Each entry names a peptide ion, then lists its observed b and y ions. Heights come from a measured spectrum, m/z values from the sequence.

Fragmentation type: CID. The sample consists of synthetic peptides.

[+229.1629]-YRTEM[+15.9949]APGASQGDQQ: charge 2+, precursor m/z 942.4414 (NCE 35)
[662.274]=5 y6+
[779.425]=7 b4+
[805.378]=100 b13++
[869.407]=17 b14++
[887.385]=20 y9+
[926.460]=7 b5+
[958.422]=2 y10+
[997.497]=12 b6+
[1222.609]=5 b9+
[1609.748]=2 b13+

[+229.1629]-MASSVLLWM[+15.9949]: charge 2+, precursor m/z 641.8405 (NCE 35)
[352.133]=47 y2+
[432.248]=1 b2+
[465.217]=22 y3+
[578.301]=15 y4+
[606.312]=2 b4+
[677.369]=1 y5+
[705.380]=14 b5+
[818.464]=34 b6+
[931.548]=100 b7+
[1117.628]=44 b8+

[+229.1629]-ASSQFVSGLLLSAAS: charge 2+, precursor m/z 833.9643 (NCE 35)
[301.207]=14 b1+
[335.156]=14 y4+
[448.240]=14 y5+
[561.324]=43 y6+
[603.330]=29 b4+
[674.408]=71 y7+
[731.430]=57 y8+
[750.398]=43 b5+
[818.462]=71 y9+
[849.467]=100 b6+
[917.530]=14 y10+
[936.499]=29 b7+
[993.520]=29 b8+
[1064.599]=14 y11+
[1106.604]=71 b9+
[1219.688]=71 b10+
[1332.772]=71 b11+
[1366.721]=14 y14+
[1419.804]=29 b12+

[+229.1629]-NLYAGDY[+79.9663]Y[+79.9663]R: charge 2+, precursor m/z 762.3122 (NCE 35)
[344.213]=41 b1+
[418.149]=5 y2+
[457.297]=59 b2+
[620.361]=85 b3+
[661.178]=89 y3+
[691.398]=76 b4+
[748.419]=11 b5+
[776.205]=8 y4+
[833.227]=68 y5+
[863.446]=100 b6+
[904.264]=65 y6+
[1067.327]=55 y7+
[1106.476]=7 b7+
[1180.411]=24 y8+
[1349.505]=14 b8+

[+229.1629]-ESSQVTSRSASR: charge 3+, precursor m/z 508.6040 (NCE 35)
[175.119]=19 y1+
[210.614]=1 y4++
[262.151]=4 y2+
[288.664]=2 y5++
[332.180]=8 y6++
[333.188]=8 y3+
[359.213]=14 b1+
[382.704]=3 y7++
[420.220]=36 y4+
[432.238]=6 y8++
[446.245]=17 b2+
[496.268]=60 y9++
[533.277]=17 b3+
[539.784]=8 y10++
[552.796]=18 b8++
[576.321]=6 y5+
[583.300]=52 y11++
[596.312]=11 b9++
[631.831]=21 b10++
[661.335]=100 b4+
[663.353]=13 y6+
[675.347]=85 b11++
[760.404]=22 b5+
[764.401]=1 y7+
[861.452]=6 b6+
[863.469]=2 y8+
[948.484]=1 b7+
[991.528]=1 y9+

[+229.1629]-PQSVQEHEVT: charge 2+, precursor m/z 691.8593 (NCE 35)
[348.177]=1 y3+
[371.672]=2 y6++
[485.235]=14 y4+
[518.275]=21 b7++
[542.314]=2 b3+
[582.796]=72 b8++
[614.278]=2 y5+
[632.330]=100 b9++
[641.382]=6 b4+
[742.337]=1 y6+
[769.441]=6 b5+
[898.483]=12 b6+
[1035.542]=2 b7+

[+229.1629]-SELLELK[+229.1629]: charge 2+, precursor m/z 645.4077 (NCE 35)
[317.202]=18 b1+
[376.276]=55 y1+
[446.245]=78 b2+
[489.360]=94 y2+
[559.329]=63 b3+
[618.402]=67 y3+
[672.413]=51 b4+
[731.486]=63 y4+
[801.456]=100 b5+
[844.570]=60 y5+
[914.540]=42 b6+
[973.613]=23 y6+